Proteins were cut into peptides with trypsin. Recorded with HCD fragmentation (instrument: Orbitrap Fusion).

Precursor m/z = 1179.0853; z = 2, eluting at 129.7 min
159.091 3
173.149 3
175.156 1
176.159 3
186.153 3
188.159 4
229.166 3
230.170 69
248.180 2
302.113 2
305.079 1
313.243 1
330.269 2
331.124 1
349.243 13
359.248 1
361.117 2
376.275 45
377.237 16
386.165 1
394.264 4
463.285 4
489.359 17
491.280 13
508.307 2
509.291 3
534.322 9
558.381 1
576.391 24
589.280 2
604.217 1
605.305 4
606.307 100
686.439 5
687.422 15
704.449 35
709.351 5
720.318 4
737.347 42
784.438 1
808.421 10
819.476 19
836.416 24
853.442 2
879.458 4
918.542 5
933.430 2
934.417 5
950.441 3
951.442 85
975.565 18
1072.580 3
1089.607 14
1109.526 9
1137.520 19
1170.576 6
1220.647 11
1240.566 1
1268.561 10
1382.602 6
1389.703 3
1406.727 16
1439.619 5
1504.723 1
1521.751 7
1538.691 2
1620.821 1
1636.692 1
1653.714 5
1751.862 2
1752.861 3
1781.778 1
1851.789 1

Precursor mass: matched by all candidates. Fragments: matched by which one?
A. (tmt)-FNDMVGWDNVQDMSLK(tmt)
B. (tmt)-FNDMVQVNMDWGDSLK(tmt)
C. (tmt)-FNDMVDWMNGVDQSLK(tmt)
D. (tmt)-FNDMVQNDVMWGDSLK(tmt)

Option C: (tmt)-FNDMVDWMNGVDQSLK(tmt).

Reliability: 99%
Labelled peaks:
376.275: y1
489.359: y2
576.391: y3
704.449: y4
819.476: y5
918.542: y6
975.565: y7
1089.607: y8
1220.647: y9
1406.727: y10
1521.751: y11
1620.821: y12
1751.862: y13
377.237: b1
491.280: b2
606.307: b3
737.347: b4
836.416: b5
951.442: b6
1137.520: b7
1268.561: b8
1382.602: b9
1439.619: b10
1538.691: b11
1653.714: b12
1781.778: b13
359.248: y1-NH3
558.381: y3-H2O
686.439: y4-H2O
687.422: y4-NH3
1072.580: y8-NH3
1389.703: y10-NH3
1504.723: y11-NH3
589.280: b3-NH3
720.318: b4-NH3
933.430: b6-H2O
934.417: b6-NH3
1636.692: b12-NH3
1851.789: b14-NH3
349.243: a1
463.285: a2
709.351: a4
808.421: a5
1109.526: a7
1240.566: a8
1170.576: precursor-NH3^2
302.113: internal DW
331.124: internal DQS
361.117: internal NDM
386.165: internal NGVD
159.091: imm. W
230.170: cleaved tag
1752.861: y13 13C